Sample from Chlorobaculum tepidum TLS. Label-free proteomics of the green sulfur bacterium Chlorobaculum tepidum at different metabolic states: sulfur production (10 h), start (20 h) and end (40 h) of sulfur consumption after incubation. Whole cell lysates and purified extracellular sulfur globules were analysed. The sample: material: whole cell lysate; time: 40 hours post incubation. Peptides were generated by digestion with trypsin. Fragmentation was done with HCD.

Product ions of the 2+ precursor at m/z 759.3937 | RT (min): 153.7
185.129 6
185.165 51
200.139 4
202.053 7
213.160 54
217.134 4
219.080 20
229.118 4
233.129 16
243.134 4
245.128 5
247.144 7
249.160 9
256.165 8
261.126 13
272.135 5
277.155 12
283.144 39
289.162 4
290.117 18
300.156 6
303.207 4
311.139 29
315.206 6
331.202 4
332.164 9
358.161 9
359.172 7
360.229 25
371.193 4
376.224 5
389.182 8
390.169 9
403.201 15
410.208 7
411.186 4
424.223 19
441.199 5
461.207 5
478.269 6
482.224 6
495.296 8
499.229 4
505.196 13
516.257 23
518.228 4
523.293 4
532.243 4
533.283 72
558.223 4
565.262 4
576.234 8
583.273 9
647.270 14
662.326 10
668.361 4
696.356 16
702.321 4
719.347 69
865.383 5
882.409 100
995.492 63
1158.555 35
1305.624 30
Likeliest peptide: LVFYLYGEPFNR
Probability: 0.99
Modifications: none | Theoretical neutral mass: 1516.7715 Da | Precursor error: +0.9 ppm | Share of listed intensity explained: 71% | Bonds covered: 8 of 11 | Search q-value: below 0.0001 | Protein match: Photosystem P840 reaction center, large subunit (CT2020, Q8KAY0) | Precursor neutral mass: 1516.773 Da
Fragment assignments:
a2	185.17
b2	213.16
internal PF-CO	217.13
internal PF	245.13
internal VF	247.14
internal YL-CO	249.16
y2-NH3	272.14
internal YL	277.16
internal FY-CO	283.14
y2	289.16
internal FY	311.14
internal PFN	359.17
b3	360.23
internal VFY	410.21
internal FYL	424.22
a4	495.30
y4-NH3	516.26
b4	523.29
y4	533.28
y5	662.33
y6-NH3	702.32
y6	719.35
y7-NH3	865.38
y7	882.41
y8	995.49
y9	1158.56
y10	1305.62